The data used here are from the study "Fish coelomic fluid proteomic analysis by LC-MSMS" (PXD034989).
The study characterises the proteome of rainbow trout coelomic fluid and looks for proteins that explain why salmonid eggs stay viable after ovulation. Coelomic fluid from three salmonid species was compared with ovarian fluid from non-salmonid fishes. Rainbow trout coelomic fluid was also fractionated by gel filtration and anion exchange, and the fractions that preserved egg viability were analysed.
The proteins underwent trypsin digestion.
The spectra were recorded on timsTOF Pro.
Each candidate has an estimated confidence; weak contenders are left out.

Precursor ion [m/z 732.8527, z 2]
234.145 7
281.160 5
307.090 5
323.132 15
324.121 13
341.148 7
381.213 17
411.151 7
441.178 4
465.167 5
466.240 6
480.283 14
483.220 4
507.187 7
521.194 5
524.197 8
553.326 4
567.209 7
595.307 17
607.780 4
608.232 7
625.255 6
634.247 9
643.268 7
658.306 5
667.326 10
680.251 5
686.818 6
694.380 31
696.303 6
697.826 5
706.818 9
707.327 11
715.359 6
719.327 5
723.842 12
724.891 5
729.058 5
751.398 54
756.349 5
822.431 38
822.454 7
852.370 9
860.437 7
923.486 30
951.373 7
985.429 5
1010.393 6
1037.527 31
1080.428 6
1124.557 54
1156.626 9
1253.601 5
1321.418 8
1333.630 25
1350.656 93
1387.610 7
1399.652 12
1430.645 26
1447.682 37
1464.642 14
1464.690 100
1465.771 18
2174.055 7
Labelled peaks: 234.145 [y2]; 381.213 [y3]; 480.283 [y4]; 595.307 [y5]; 694.380 [y6]; 751.398 [y7]; 822.431 [y8]; 923.486 [y9]; 1037.527 [y10]; 1124.557 [y11]; 1253.601 [y12]; 1350.656 [y13]; 341.148 [b3]; 643.268 [b6]; 985.429 [b10]; 1333.630 [y13-NH3]; 667.326 [y13-NH3 2+]; 323.132 [b3-H2O]; 324.121 [b3-NH3]; 411.151 [b4-NH3]; 625.255 [b6-H2O]; 696.303 [b7-H2O]; 723.842 [parent-H2O 2+]; 1464.690 [parent]
Peptide call: NPESNTAGVDVFSK - 99%
Mods: none | Chemical formula: C62H97N17O24 | Mass error: +1.1 ppm | Explained intensity: 65% | Bond coverage: 12 of 13 | Measured neutral mass: 1463.691 Da | Order not shown by the fragments: S13-K14